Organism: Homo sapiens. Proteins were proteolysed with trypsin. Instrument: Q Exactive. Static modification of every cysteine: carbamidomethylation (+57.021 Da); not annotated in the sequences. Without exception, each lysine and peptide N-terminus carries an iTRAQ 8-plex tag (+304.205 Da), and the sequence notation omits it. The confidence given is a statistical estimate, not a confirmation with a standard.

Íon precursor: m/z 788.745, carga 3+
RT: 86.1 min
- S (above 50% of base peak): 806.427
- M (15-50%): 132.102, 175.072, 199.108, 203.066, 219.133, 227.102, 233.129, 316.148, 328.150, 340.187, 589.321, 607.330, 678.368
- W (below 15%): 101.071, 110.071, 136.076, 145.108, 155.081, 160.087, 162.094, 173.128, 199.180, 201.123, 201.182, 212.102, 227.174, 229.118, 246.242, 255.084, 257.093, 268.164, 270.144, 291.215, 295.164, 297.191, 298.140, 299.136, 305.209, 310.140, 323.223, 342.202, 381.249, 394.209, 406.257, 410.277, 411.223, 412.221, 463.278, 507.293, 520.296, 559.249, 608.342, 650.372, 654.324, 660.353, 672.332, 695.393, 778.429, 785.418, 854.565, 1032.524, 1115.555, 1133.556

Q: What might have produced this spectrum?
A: TGGSAQPETPYSGPGLLIDSL 99%

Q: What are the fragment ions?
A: 806.427 -> b6, 219.133 -> y2, 678.368 -> b5, 607.330 -> b4, 328.150 -> internal PET, 589.321 -> b4-H2O, 132.102 -> y1, 316.148 -> y3-H2O, 201.123 -> y2-H2O, 268.164 -> internal PGL, 136.076 -> immonium Y, 778.429 -> a6, 406.257 -> b1, 650.372 -> a5, 1032.524 -> b8, 660.353 -> b5-H2O, 1133.556 -> b9, 310.140 -> internal PET-H2O, 1115.555 -> b9-H2O, 305.209 -> intact tag, 101.071 -> immonium Q, 342.202 -> internal LID, 381.249 -> internal PGLL, 520.296 -> b3, 212.102 -> internal GPG, 559.249 -> internal PYSGPG, 463.278 -> b2

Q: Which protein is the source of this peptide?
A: Laminin subunit beta-2 (LAMB2, P55268), residues 698 to 718.

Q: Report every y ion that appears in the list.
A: y1 and y2.